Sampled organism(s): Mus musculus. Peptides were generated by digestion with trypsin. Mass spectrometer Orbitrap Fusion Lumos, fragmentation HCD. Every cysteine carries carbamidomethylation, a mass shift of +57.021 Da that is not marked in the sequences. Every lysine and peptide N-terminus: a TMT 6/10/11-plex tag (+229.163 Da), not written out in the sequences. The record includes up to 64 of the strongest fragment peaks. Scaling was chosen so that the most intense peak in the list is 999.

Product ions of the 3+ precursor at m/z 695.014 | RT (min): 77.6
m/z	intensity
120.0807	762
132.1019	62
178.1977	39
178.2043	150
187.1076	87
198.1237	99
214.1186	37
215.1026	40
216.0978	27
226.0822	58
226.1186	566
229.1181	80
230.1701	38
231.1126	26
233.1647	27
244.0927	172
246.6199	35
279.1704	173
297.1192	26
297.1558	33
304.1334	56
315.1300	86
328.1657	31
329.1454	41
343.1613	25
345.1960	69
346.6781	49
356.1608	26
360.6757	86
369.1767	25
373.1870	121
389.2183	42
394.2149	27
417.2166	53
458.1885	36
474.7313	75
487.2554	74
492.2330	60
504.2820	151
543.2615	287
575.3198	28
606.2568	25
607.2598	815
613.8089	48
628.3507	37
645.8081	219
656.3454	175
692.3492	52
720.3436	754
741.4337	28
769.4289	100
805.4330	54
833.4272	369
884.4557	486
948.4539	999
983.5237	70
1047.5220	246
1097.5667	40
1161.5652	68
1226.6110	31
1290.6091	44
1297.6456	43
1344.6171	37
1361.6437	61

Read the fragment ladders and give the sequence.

The neutral mass calculated from the precursor m/z 695.014 and charge 3+ is 2082.020 Da.

Starting from water plus a proton (19.018), the y series reads from the C-terminus:
y1 132.1019: +113.0841 = L/I
y2 279.1704: +147.0685 = F
y4 504.2820: +225.1116 = a gap consistent with P + Q
y5 575.3198: +71.0378 = A
Step from the last y ion to MH+: 1507.71 = an unread stretch

The b ladder begins at 1.007 (a proton) and is read from the N-terminus:
b1 345.1960: +344.1887 = D with the terminal +229.16
b2 492.2330: +147.0370 = M(+15.99)
b3 607.2598: +115.0268 = D
b4 720.3436: +113.0838 = L/I
b5 833.4272: +113.0836 = L/I
b6 948.4539: +115.0267 = D
b7 1047.5220: +99.0681 = V
b8 1161.5652: +114.0432 = N
b9 1290.6091: +129.0439 = E
b10 1361.6437: +71.0346 = A

From b 1361.6437, y 575.3198 and the neutral mass: 147.07 = F

The steps fix DM[Oxidation]DLLDVNEAFA{225.1116}FL, where a mass stands for residues that they leave open. Any L could be I.

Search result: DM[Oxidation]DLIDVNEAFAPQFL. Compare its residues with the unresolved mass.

Gap 225.1116 -> PQ (225.111)
Whole peptide: calculated 2082.018 Da, measured 2082.020.

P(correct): 0.99
What each peak is: 120.0807 immonium F, 132.1019 y1, 187.1076 internal-DV-CO, 198.1237 internal-PQ-CO, 214.1186 internal-VN, 215.1026 internal-DV, 216.0978 internal-NE-CO, 226.0822 internal-NE-H2O, 226.1186 internal-PQ, 229.1181 internal-DL, 230.1701 tag ion, 244.0927 internal-NE, 279.1704 y2, 297.1192 internal-NEA-H2O, 297.1558 internal-APQ, 315.1300 internal-NEA, 329.1454 internal-DVN, 343.1613 internal-VNE, 345.1960 b1, 373.1870 internal-PQF, 389.2183 y3-H2O, 458.1885 internal-DVNE, 487.2554 y4-NH3, 492.2330 b2, 504.2820 y4, 543.2615 b3-CH4SO, 575.3198 y5, 607.2598 b3, 656.3454 b4-CH4SO, 692.3492 a4, 720.3436 b4, 769.4289 b5-CH4SO, 805.4330 a5, 833.4272 b5, 884.4557 b6-CH4SO, 948.4539 b6, 983.5237 b7-CH4SO, 1047.5220 b7, 1097.5667 b8-CH4SO, 1161.5652 b8, 1226.6110 b9-CH4SO, 1290.6091 b9, 1297.6456 b10-CH4SO, 1344.6171 b10-NH3, 1361.6437 b10